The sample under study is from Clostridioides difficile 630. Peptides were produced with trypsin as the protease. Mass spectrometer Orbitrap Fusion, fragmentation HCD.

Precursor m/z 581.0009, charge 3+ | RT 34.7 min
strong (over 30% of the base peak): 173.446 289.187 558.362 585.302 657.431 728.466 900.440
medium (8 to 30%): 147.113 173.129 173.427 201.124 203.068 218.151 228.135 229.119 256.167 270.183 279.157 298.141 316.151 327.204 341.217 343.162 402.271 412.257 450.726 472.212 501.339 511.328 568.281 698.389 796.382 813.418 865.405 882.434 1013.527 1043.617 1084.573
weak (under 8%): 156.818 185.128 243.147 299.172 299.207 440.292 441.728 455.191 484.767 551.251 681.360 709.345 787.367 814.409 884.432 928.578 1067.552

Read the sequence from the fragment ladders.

Precursor (3+) at m/z 581.0009: neutral mass 1739.981 Da.

Reading from the C-terminal end, the y series starts at water plus a proton (19.018):
y1 147.113: +128.095 = K
y2 218.151: +71.038 = A
y3 289.187: +71.036 = A
y4 402.271: +113.084 = L/I
y5 501.339: +99.068 = V
y6 558.362: +57.023 = G
y7 657.431: +99.069 = V
y8 728.466: +71.035 = A
y10 928.578: +200.112 = perhaps L/I + S, or T + V (order unknown)
y11 1043.617: +115.039 = D
Interval from the last y ion to the full peptide (MH+): 697.37 = residues not identified by this step

b series | from N-terminus | start H+ (1.007):
b2 243.147: +242.140 = perhaps E + L/I, or K + N (order unknown)
b4 472.212: +229.065 = perhaps D + N (order unknown)
b5 585.302: +113.090 = L/I
b6 698.389: +113.087 = L/I
b7 813.418: +115.029 = D
b8 900.440: +87.022 = S
b9 1013.527: +113.087 = L/I
b10 1084.573: +71.046 = A

Combined: [242.140][229.065]LLDSLAVGVLAAK. These steps give only the mass of each gap. Mass does not tell L from I, so L stands for either.

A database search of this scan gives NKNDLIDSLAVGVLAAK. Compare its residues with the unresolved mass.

NK weighs 242.138, for the gap of 242.140.
ND weighs 229.070, for the gap of 229.065.
Calculated mass 1739.978 Da; observed 1739.981 Da.

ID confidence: 99%
Ion assignments:
y1	147.113
int LA	185.128
y2-NH3	201.124
int DS	203.068
y2	218.151
int AVG	228.135
int DL	229.119
b2	243.147
int VGV	256.167
int GVL	270.183
y3	289.187
int IDS-H2O	298.141
int IDS	316.151
int AVGV	327.204
int LAVG	341.217
int NDL	343.162
y4	402.271
b8-H2O^2+	441.728
b8^2+	450.726
b4-NH3	455.191
b4	472.212
y5	501.339
y6	558.362
b5-NH3	568.281
b5	585.302
y7	657.431
b6-NH3	681.360
b6	698.389
y8	728.466
b7-NH3	796.382
b7	813.418
b8-H2O	882.434
b8	900.440
y10	928.578
b9	1013.527
y11	1043.617
b10-NH3	1067.552
b10	1084.573